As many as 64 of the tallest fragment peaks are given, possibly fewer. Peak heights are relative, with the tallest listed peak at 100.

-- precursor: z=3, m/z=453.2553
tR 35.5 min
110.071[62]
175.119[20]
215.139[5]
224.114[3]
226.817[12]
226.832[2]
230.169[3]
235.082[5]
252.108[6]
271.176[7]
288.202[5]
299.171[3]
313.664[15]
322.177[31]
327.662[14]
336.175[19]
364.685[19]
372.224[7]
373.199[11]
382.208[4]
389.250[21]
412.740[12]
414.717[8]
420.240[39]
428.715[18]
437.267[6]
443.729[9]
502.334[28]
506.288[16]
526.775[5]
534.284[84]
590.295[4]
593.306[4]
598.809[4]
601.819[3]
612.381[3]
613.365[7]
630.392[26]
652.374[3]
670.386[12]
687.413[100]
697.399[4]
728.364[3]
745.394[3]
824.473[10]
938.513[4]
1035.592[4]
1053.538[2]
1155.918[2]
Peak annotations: y1 = 175.12, y2 = 288.20, y3 = 389.25, y4 = 502.33, y5 = 630.39, y6 = 687.41, y7 = 824.47, y7^2 = 412.74, y8 = 938.51, b1 = 420.24, b2 = 534.28, b3^2 = 336.18, b4 = 728.36, b4^2 = 364.69, b5^2 = 428.72, y2-NH3 = 271.18, y3-NH3 = 372.22, y5-H2O = 612.38, y5-NH3 = 613.37, y6-NH3 = 670.39, b3-NH3^2 = 327.66, b7-H2O^2 = 526.78, a2 = 506.29, internal IT = 215.14, internal NH-CO = 224.11, internal NH = 252.11, internal GQI = 299.17, H immonium = 110.07
Likeliest peptide: [+304.2071]-N[+0.9840]NHGQITIR
Match confidence: 0.98
Chemical formula: C51[13C]7H97N17[15N]2O18 | Precursor error: +0.5 ppm | Backbone bonds with an ion: 8 of 8 | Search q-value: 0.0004 | Protein: Large ribosomal subunit protein uL2 (rplB, Q6MJ17) | Protein positions: 44-52 | Neutral mass: 1356.744 Da

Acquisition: For digestion, trypsin was used. Spectra were acquired on Orbitrap Fusion Lumos.